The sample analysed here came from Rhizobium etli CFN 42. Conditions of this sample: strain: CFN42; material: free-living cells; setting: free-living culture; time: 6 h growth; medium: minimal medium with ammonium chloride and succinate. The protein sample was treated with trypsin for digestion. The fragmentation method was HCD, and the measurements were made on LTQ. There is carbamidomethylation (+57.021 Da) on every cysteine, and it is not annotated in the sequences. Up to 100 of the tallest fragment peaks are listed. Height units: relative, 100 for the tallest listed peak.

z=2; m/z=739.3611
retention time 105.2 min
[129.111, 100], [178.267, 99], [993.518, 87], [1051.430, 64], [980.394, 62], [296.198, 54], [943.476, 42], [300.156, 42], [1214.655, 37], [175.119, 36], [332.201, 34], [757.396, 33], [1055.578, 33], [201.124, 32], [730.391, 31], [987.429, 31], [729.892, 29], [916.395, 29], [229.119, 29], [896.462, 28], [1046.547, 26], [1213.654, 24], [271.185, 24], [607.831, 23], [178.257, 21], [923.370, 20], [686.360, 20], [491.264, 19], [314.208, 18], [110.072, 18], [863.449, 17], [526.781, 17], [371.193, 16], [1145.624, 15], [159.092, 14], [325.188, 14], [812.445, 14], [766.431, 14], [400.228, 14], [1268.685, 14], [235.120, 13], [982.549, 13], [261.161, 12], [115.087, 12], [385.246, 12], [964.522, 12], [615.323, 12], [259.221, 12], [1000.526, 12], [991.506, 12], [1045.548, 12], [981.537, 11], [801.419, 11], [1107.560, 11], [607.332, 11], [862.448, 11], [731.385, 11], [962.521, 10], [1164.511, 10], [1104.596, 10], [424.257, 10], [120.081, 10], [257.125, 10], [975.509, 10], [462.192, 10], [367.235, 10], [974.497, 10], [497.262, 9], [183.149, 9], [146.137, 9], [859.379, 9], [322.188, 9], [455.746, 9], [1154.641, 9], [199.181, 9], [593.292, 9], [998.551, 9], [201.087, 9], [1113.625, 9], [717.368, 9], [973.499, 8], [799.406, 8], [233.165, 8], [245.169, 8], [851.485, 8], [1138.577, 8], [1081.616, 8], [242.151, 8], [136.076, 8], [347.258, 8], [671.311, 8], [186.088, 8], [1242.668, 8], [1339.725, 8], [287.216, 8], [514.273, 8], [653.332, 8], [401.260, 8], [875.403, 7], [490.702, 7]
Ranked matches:
- LSLIAGPCQM[+15.9949]ESR - 0.99
Chemical formula: C60H104N18O21S2; Matched intensity: 20%; Observed mass: 1476.708 Da; Order taken from the database: L1-S2, P7-S12
Peak identities: 175.119 is y1, 201.124 is b2, 296.198 is b3-18, 314.208 is b3, 462.192 is y7^2, 490.702 is y8^2, 859.379 is y7-64, 916.395 is y8-64, 923.370 is y7, 980.394 is y8, 987.429 is y9-64, 1051.430 is y9, 1164.511 is y10